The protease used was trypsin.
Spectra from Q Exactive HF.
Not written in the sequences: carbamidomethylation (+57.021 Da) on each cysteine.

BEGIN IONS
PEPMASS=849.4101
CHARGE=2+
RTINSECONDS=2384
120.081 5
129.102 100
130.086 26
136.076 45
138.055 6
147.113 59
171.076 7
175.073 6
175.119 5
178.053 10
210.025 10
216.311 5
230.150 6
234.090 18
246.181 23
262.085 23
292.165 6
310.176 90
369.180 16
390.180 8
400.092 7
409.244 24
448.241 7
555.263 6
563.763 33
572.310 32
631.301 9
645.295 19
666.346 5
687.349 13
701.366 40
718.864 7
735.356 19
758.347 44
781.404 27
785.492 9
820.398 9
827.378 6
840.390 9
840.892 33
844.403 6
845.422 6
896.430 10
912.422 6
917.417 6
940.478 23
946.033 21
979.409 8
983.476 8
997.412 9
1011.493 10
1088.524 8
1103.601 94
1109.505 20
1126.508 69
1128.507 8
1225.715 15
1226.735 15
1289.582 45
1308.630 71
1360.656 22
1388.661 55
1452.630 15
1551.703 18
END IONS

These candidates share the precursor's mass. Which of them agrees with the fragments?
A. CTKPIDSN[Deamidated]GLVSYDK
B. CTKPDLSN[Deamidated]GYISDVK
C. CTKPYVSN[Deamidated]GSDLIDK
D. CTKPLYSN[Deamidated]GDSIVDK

CTKPDLSN[Deamidated]GYISDVK (B). How many b and y ions match? 10 for A, 12 for B, 6 for C and 6 for D.

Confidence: very strong, 99%
Ions assigned: y1-18 at 129.102, y1-17 at 130.086, Imm-Y at 136.076, y1 at 147.113, a2 at 234.090, y2 at 246.181, b2 at 262.085, b3 at 390.180, y4 at 448.241, y13^2 at 718.864, y7 at 781.404, parent-17^2 at 840.892, y8 at 896.430, y9 at 983.476, y12 at 1308.630, b13 at 1452.630, b14 at 1551.703